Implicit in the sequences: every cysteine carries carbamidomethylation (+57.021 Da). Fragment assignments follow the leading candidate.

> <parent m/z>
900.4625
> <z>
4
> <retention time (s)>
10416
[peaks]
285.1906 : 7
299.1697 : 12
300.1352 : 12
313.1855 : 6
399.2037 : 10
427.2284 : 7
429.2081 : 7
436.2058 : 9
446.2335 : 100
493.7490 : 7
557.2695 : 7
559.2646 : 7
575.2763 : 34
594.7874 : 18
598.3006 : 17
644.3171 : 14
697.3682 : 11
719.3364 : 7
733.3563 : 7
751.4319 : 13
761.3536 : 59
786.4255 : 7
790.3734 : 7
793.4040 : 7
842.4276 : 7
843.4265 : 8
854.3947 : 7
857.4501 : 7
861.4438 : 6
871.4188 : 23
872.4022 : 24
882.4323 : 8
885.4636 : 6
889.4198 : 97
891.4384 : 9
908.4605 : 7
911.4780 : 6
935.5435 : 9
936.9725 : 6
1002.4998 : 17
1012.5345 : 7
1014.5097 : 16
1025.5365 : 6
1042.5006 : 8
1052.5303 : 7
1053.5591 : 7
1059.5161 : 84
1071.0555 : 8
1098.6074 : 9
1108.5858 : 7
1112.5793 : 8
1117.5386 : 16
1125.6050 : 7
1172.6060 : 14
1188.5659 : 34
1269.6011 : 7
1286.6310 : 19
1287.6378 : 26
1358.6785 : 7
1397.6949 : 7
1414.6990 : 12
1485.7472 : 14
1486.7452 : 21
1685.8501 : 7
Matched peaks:
m/z 446.2335: y4
m/z 889.4198: y7
m/z 1059.5161: y9
m/z 761.3536: y6
m/z 575.2763: y5
m/z 1188.5659: b12
m/z 1287.6378: b13
m/z 872.4022: b9-NH3
m/z 871.4188: b9-H2O
m/z 1486.7452: b15
m/z 1286.6310: y11
m/z 598.3006: int PMAVAQ
m/z 1002.4998: y8
m/z 1117.5386: b11
m/z 1172.6060: y10
m/z 1485.7472: y13
m/z 1414.6990: y12
m/z 299.1697: int VAQ
m/z 300.1352: int PMA
m/z 399.2037: int GLPM
m/z 436.2058: y7-H2O^2+
m/z 843.4265: y15^2+
m/z 1112.5793: y20-NH3^2+
m/z 1042.5006: y9-NH3
m/z 429.2081: y4-NH3
m/z 557.2695: y5-H2O
m/z 285.1906: a4
m/z 1269.6011: y11-NH3
m/z 1685.8501: y15
m/z 719.3364: b7
m/z 1397.6949: y12-NH3
m/z 427.2284: b5
m/z 1358.6785: b14
m/z 861.4438: y32^4+
m/z 313.1855: b4
Matches:
1. GVGVNEYGLPMAVAQVLSQSLAQNLGIQWEPSSR, probability 99%
Modifications: none
Elemental formula: C158H252N44O50S
Calculated mass: 3597.8250 Da
Precursor error: -1.1 ppm
Explained intensity: 76%
Cleavages seen: 20 of 33
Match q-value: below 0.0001
Source protein: Disintegrin and metalloproteinase domain-containing protein 23 (Adam23, Q9R1V7)
Protein positions: 410-443
Taxon: Mus musculus
Observed mass: 3597.821 Da

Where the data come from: The sample originates from Mus musculus. Sample conditions: genotype: wild type. Proteins were proteolysed with trypsin. Instrument: Q Exactive Plus (fragmentation by HCD).